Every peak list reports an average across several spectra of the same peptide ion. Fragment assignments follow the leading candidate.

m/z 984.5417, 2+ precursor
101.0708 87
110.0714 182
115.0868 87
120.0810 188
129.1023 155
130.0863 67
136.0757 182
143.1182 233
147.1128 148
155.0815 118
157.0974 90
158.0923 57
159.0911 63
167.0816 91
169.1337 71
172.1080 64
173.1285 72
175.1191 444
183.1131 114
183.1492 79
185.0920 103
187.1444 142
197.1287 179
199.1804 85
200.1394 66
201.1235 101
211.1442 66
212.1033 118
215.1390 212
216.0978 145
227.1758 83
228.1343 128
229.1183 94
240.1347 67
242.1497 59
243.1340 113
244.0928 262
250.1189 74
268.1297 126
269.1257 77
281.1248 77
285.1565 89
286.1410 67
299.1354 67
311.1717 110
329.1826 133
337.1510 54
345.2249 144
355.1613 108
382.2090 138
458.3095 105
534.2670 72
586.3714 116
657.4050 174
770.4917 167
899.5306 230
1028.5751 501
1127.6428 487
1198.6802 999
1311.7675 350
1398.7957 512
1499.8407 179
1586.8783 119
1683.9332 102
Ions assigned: y1 +R (175.12) | y3 +GI (345.22) | y4 +L (458.31) | y5 +Q (586.37) | y6 +A (657.41) | y7 +L (770.49) | y8 +E (899.53) | y9 +E (1028.58) | y10 +V (1127.64) | y11 +A (1198.68) | y12 +I (1311.77) | y13 +S (1398.80) | y14 +T (1499.84) | y15 +S (1586.88) | y16 +P (1683.93) | b3 +GIG (228.13) | b4 +G (285.16) | b5 +P (382.21) | y1-NH3 (158.09) | a2 (143.12) | a3 (200.14) | internal GP (155.08) | internal PS-CO (157.10) | internal PS-H2O (167.08) | internal SI-CO (173.13) | internal SI-H2O (183.11) | internal PS (185.09) | internal SI (201.12) | internal GGP (212.10) | internal EL-CO (215.14) | internal VE (229.12) | internal QL (242.15) | internal EL (243.13) | internal PST-H2O (268.13) | internal PST (286.14) | internal GGPS (299.14) | Q immonium (101.07)
Candidates, best first:
  GIGGPSTSIAVEELAQLGIR, probability 99%
PTMs: none; Matched intensity: 70%; From protein: Uridine phosphorylase (udp, P12758); Protein positions: 68-87; Species: Escherichia coli; Residues whose order the peaks leave open: G1-G3, G18-I19

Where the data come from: The sample was sourced from Escherichia coli. Fragmentation = HCD.